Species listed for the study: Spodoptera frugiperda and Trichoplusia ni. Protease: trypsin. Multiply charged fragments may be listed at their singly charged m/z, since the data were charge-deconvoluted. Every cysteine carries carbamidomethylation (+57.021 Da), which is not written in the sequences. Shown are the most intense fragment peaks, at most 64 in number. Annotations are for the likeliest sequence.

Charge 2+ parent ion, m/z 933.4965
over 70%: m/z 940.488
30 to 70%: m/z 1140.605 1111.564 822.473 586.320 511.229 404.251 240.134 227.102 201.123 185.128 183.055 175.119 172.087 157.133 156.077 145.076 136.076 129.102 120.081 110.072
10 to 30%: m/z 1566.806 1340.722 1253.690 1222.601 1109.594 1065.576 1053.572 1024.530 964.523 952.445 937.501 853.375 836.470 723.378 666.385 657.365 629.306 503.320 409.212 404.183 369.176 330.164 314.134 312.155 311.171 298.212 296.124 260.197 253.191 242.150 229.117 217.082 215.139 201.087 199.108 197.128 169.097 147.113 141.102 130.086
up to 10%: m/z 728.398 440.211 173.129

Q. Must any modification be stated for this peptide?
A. Affirmative: deamidation on N10.

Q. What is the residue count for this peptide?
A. Residue count: 18.

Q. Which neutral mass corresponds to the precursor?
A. That works out to 1864.978 Da: (m/z − 1.00728) × 2.

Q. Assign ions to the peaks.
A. 147.113 is y1 +K; 260.197 is y2 +I; 404.251 is y4 +GS; 503.320 is y5 +V; 666.385 is y6 +Y; 822.473 is y8 +GV; 937.501 is y9 +N[+0.9840]; 1024.530 is y10 +S; 1111.564 is y11 +S; 185.128 is b2 +AL; 298.212 is b3 +L; 129.102 is y1-H2O; 130.086 is y1-NH3; 1222.601 is y12-NH3; 157.133 is a2; 312.155 is internal-LTD-H2O; 330.164 is internal-LTD; 136.076 is Imm-Y

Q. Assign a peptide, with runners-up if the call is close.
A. ALLTDLQSSN[+0.9840]GVYVGSIK [firm]

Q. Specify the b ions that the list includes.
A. b2 and b3.

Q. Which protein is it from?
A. SFRICE_013339 (SFRICE_013339, A0A2H1WBV4, Spodoptera frugiperda), residues 55 to 72 (other genes whose proteins hold it: 1).

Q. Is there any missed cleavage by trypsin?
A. It has none.

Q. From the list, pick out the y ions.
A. y1, y2, y4, y5, y6, y8, y9, y10 and y11.